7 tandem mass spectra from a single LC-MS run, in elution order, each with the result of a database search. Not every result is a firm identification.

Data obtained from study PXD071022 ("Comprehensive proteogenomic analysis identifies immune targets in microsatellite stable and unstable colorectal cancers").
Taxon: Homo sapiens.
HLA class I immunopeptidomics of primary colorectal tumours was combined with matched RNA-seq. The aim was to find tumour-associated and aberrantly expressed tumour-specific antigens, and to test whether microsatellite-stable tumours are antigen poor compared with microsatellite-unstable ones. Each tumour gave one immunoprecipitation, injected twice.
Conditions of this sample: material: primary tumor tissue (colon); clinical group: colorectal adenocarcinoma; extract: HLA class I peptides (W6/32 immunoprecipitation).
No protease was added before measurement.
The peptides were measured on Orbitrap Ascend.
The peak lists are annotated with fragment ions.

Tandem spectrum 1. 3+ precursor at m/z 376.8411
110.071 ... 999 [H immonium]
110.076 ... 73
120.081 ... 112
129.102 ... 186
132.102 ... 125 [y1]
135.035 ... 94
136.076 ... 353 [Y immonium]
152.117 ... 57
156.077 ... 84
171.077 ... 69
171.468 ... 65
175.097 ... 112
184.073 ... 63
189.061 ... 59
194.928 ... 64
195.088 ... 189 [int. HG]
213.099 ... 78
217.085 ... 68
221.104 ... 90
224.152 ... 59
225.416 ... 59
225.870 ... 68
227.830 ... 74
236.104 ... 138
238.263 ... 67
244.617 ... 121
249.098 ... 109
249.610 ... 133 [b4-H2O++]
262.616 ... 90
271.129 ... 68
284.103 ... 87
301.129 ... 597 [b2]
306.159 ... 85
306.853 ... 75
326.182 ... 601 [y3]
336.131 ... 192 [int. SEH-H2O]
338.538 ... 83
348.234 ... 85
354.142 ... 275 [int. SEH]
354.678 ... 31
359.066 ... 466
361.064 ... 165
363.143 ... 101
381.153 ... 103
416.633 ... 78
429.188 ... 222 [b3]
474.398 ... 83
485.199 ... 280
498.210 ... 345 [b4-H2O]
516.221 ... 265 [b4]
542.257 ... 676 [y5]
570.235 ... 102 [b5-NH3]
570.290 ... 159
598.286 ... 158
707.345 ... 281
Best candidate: YHQSASEHGL, high
Monoisotopic mass: 1127.4996 Da | Cleavages seen: 6 of 9 | Protein: S-formylglutathione hydrolase (ESD, P10768) | Position in protein: 67-76

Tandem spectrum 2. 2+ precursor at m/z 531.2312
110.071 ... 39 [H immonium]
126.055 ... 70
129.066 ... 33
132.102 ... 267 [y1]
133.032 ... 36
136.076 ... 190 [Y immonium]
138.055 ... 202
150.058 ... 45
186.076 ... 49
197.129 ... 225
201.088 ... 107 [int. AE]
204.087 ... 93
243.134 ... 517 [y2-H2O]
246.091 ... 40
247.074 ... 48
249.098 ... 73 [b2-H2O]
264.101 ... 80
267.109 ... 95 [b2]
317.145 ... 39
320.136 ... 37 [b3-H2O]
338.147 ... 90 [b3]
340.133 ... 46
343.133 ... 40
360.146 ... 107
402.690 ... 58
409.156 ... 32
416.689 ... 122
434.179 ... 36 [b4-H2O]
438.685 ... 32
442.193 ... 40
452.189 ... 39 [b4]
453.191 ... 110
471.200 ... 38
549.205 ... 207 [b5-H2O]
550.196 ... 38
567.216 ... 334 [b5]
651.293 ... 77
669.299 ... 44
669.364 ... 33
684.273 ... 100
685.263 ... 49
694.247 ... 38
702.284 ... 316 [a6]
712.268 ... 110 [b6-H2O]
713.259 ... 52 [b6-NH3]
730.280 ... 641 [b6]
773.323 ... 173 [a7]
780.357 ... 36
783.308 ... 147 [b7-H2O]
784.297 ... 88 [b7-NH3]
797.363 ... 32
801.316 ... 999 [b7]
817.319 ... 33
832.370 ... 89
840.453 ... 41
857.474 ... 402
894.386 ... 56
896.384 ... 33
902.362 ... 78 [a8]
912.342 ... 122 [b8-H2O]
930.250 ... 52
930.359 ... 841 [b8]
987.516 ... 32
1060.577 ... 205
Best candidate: EHANDYAEI, high
Monoisotopic mass: 1060.4462 Da | Cleavages seen: 7 of 8 | Protein: Transmembrane emp24 domain-containing protein 9 (TMED9, Q9BVK6) | Position in protein: 147-155

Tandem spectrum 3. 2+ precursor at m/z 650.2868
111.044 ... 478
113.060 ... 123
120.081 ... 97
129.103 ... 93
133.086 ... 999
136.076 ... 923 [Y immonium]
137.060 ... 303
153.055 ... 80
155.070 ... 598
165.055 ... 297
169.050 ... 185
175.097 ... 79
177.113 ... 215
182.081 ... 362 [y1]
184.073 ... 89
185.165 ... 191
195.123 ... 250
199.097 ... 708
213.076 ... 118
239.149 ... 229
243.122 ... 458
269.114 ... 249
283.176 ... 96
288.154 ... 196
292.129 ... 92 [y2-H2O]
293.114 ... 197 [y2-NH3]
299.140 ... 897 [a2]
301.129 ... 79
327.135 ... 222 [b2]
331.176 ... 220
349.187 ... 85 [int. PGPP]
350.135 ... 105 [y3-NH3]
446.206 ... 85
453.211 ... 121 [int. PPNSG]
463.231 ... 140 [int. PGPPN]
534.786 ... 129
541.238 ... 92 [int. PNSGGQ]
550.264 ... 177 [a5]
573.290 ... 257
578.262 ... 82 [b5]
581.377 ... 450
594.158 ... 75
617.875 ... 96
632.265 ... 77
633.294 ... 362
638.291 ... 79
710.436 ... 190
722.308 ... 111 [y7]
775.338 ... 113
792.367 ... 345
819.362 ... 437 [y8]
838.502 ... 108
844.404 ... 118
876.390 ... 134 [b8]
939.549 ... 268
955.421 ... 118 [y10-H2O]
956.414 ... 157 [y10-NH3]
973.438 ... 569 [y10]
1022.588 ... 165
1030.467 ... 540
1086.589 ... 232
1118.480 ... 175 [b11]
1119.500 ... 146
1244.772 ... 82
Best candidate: YYPGPPNSGGQY, fairly high
Monoisotopic mass: 1298.5568 Da | Cleavages seen: 5 of 11 | Protein: Peflin (PEF1, Q9UBV8) | Position in protein: 25-36

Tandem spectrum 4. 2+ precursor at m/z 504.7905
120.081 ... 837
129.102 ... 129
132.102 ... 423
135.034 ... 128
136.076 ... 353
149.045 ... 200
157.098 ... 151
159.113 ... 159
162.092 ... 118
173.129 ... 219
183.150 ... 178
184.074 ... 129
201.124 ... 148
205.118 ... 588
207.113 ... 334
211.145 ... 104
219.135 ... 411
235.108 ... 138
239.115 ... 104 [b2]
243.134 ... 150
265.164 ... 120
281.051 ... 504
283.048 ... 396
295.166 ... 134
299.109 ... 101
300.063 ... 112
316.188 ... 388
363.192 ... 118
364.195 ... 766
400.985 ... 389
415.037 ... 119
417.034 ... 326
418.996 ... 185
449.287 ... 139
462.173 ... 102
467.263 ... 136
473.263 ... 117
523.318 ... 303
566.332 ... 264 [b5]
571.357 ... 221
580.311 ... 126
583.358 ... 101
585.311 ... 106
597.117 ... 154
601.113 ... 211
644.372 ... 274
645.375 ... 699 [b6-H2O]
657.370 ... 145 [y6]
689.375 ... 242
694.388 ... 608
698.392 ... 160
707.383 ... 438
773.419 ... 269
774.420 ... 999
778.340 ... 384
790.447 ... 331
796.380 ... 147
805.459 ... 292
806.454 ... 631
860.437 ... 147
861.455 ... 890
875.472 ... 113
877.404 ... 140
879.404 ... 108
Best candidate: THLTLPVEV, low

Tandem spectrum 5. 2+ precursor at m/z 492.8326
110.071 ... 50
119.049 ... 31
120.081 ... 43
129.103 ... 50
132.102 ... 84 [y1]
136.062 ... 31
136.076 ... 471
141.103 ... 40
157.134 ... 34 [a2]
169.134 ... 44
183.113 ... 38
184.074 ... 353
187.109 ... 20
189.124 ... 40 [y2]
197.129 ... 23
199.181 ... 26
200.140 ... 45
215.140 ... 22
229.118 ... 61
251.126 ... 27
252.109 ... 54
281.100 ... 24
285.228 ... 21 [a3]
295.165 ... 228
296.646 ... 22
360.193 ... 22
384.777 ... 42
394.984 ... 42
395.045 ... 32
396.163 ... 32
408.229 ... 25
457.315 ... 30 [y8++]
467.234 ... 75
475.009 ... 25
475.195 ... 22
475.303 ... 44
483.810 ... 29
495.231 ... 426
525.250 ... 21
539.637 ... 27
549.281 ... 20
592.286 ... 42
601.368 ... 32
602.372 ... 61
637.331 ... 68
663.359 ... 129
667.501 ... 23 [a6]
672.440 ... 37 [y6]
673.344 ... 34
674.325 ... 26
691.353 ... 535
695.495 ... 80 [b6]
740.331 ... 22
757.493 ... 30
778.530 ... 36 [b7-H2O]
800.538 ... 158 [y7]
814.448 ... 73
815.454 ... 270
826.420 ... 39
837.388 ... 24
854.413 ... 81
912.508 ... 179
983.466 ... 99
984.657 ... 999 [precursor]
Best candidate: ALKRLITGL, fairly high
Monoisotopic mass: 983.6492 Da | Cleavages seen: 6 of 8 | Protein: Myb-binding protein 1A (MYBBP1A, Q9BQG0) | Position in protein: 73-81

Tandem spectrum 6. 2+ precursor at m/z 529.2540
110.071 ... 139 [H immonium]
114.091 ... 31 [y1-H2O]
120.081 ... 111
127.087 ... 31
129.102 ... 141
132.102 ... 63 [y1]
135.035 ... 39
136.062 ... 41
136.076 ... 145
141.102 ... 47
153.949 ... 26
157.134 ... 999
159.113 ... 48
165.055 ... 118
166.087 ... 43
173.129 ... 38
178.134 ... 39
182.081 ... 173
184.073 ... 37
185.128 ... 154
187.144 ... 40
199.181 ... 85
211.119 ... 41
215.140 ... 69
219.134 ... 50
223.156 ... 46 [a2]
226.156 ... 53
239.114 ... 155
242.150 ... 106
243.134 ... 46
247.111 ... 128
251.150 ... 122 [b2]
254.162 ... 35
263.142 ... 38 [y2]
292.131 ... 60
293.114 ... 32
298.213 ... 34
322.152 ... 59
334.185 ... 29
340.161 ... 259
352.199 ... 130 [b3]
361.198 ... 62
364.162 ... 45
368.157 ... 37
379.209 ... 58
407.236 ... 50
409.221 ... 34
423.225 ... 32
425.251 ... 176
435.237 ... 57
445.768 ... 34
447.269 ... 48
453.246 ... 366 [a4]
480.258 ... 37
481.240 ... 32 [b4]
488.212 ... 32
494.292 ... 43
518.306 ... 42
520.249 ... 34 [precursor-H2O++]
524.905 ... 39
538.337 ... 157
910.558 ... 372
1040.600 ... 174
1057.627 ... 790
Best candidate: LHTEQDAML, fairly high
Monoisotopic mass: 1056.4910 Da | Cleavages seen: 5 of 8

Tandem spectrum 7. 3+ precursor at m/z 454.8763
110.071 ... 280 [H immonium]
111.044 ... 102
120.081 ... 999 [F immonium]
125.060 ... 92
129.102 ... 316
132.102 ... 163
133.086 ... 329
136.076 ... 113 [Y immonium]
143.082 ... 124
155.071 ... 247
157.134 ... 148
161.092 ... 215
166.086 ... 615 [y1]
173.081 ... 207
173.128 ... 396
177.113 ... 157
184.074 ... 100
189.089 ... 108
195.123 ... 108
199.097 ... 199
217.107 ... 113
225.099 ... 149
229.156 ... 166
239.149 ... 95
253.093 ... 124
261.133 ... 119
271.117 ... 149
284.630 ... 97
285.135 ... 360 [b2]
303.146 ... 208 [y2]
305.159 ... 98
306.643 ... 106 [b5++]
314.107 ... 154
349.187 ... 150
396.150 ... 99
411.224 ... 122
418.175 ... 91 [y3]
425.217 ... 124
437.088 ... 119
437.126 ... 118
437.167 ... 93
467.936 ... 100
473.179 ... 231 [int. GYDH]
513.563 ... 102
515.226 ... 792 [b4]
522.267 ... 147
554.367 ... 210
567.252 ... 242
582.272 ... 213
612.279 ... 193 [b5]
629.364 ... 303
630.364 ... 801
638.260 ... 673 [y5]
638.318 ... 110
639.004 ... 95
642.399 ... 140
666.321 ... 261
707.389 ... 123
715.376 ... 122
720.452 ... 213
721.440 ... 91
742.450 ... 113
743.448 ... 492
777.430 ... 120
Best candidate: FHETPLGYDHF, high
Monoisotopic mass: 1361.6041 Da | Cleavages seen: 7 of 10 | Protein: Protein kinase C eta type (PRKCH, P24723) | Position in protein: 87-97